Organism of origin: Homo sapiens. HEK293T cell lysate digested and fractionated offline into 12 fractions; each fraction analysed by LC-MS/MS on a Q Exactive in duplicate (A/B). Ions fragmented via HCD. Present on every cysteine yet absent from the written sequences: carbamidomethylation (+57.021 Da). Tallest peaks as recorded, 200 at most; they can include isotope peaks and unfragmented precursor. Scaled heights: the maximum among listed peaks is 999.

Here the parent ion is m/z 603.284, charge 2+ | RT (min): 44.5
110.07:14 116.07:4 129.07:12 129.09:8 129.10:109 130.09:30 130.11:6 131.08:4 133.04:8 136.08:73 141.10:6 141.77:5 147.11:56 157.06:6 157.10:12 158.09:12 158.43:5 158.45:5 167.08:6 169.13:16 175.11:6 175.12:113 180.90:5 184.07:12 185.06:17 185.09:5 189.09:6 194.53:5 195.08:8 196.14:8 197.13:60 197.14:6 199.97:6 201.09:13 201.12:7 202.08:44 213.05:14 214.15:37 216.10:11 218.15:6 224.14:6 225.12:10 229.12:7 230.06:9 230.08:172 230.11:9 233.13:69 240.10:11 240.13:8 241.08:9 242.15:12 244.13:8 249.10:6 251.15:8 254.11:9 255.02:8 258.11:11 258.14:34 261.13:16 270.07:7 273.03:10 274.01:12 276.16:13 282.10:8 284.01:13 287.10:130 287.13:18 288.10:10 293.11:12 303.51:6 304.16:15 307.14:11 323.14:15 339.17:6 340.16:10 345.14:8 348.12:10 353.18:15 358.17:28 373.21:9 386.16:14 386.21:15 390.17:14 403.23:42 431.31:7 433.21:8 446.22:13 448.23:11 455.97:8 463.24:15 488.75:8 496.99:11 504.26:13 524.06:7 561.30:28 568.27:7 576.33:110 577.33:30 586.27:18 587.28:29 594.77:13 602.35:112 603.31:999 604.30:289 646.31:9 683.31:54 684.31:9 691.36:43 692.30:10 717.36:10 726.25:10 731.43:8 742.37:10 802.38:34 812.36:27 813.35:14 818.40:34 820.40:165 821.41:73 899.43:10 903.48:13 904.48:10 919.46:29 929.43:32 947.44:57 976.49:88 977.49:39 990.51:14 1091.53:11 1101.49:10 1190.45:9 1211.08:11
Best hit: NDGVEDLRCK [very high]
Modifications: only the fixed ones; Chemical formula: C47H80N16O19S; Calculated monoisotopic mass: 1204.5506 Da; Intensity explained: 32%; Organism: Homo sapiens; Neutral mass: 1204.553 Da; Stretches of unproven order: none
Fragment annotation:
  147.11 y1
  307.14 y2
  463.24 y3
  576.33 y4
  691.36 y5
  820.40 y6
  919.46 y7
  976.49 y8
  488.75 y8^2+
  1091.53 y9
  230.08 b2
  287.10 b3
  386.16 b4
  899.43 b8
  129.10 y1-H2O
  130.09 y1-NH3
  446.22 y3-NH3
  802.38 y6-H2O
  213.05 b2-NH3
  270.07 b3-NH3
  202.08 a2
  358.17 a4
  594.77 precursor-NH3^2+
  157.10 internal GV
  201.12 internal VE-CO
  229.12 internal VE
  133.04 imm C(cam)
  130.11 y1-H2O 13C
  288.10 b3 13C
  577.33 y4 13C
  821.41 y6 13C
  977.49 y8 13C